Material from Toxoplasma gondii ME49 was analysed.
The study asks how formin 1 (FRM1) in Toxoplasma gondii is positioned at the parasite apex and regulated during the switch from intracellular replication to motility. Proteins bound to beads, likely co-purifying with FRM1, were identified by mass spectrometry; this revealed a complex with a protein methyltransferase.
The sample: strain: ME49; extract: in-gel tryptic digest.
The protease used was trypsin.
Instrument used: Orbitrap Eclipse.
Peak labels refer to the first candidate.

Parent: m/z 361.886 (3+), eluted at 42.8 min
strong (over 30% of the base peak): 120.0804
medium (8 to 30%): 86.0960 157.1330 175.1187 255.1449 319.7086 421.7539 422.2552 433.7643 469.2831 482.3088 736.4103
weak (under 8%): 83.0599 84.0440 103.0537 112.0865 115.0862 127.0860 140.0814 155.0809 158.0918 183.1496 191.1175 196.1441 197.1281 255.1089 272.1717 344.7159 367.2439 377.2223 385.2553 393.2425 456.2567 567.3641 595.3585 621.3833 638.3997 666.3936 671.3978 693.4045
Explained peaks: 175.1187 [y1 +R] | 385.2553 [y3 +PL] | 344.7159 [y5^2 +FR] | 393.2425 [y6^2 +P] | 421.7539 [y7^2 +G] | 158.0918 [y1-NH3] | 367.2439 [y3-H2O] | 671.3978 [y5-NH3] | 127.0860 [GP-CO internal] | 155.0809 [GP internal] | 84.0440 [immonium Q-NH3] | 86.0960 [immonium L/I] | 112.0865 [immonium R-NH3] | 120.0804 [immonium F] | 422.2552 [y7^2+i]
ID: QLGPFRPLR (0.99)
Theoretical neutral mass: 1082.6349 Da
Share of listed intensity explained: 52%
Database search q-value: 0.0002
Taxon: Toxoplasma gondii
Precursor neutral mass: 1082.636 Da